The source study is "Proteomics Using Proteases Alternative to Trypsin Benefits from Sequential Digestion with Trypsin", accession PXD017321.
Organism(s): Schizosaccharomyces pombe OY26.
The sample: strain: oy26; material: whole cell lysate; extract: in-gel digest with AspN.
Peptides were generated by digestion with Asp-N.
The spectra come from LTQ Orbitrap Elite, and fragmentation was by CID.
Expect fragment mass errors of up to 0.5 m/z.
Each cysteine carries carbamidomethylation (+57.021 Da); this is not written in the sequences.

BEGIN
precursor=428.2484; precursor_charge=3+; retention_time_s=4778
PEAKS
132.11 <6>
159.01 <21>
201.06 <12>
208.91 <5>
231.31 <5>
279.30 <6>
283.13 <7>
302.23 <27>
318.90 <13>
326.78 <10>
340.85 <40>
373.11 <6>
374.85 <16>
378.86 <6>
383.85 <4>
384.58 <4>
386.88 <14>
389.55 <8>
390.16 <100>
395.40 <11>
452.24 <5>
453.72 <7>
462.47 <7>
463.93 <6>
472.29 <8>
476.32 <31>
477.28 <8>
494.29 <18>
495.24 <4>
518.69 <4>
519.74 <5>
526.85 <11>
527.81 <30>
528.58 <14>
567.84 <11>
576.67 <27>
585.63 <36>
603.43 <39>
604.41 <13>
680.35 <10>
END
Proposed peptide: DIKHWPFKVI, 99%
Modified residues: none | Molecular formula: C64H95N15O13 | Theoretical neutral mass: 1281.7234 Da | Mass error: -0.0 ppm | Matched intensity: 69% | Bonds covered: 8 of 9 | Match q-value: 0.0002 | Protein match: Ribosome-associated molecular chaperone sks2 (sks2, Q10284) | Residues: 88-97 | Organism: Schizosaccharomyces pombe | Neutral mass: 1281.723 Da | Order taken from the database: F7-K8
Fragment matches: 390.16 [y9 3+] | 340.85 [b5 2+] | 603.43 [y5] | 476.32 [b4-H2O] | 527.81 [y8 2+] | 302.23 [y5 2+] | 576.67 [b9 2+] | 159.01 [imm W] | 494.29 [b4] | 604.41 [y5 13C] | 201.06 [a2] | 395.40 [y6 2+] | 526.85 [b8 2+] | 680.35 [b5] | 389.55 [b6 2+] | 453.72 [b7-H2O 2+] | 132.11 [y1] | 463.93 [y7 2+] | 231.31 [y2] | 495.24 [b4 13C]